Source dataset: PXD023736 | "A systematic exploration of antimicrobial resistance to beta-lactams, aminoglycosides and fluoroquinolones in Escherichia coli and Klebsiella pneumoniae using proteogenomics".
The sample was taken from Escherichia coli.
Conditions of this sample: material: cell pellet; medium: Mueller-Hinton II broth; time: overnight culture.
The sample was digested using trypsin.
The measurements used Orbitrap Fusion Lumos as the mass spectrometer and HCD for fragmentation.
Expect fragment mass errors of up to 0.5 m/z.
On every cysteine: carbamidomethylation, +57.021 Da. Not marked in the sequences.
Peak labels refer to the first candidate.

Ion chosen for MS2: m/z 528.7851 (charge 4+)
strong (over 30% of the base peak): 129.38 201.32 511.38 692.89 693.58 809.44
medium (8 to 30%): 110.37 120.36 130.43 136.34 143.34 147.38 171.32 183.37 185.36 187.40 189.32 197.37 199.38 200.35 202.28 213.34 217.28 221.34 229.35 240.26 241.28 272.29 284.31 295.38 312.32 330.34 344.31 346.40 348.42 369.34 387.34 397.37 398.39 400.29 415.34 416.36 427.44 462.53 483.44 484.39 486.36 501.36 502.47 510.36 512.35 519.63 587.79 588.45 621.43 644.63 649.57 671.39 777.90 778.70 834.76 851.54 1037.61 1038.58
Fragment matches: a2 (201.32) | y12(2+) (692.89) | y10(2+) (587.79) | b2 (229.35) | y9 (1037.61) | y8 (851.54) | y12(3+) (462.53) | y14(2+) (777.90) | y9 isotope (1038.58) | y15(2+) or b15(2+) (834.76) | y11(2+) (644.63) | b3 (344.31) | y3 (346.40) | y5-H2O (484.39) | y9(2+) (519.63)
Ranked matches:
1. DIDTIGIPIHWGYEGVAKK (prob. 99%)
Modifications: none
Precursor mass error: +2.9 ppm
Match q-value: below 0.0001
From protein: Formate dehydrogenase-O major subunit (fdoG, P32176)
Position in protein: 967-985
Taxon: Escherichia coli
Precursor neutral mass: 2111.111 Da
Order not fixed by the main ion series: D1-I2, T4-I5, G6-I7, G12-V16, A17-K19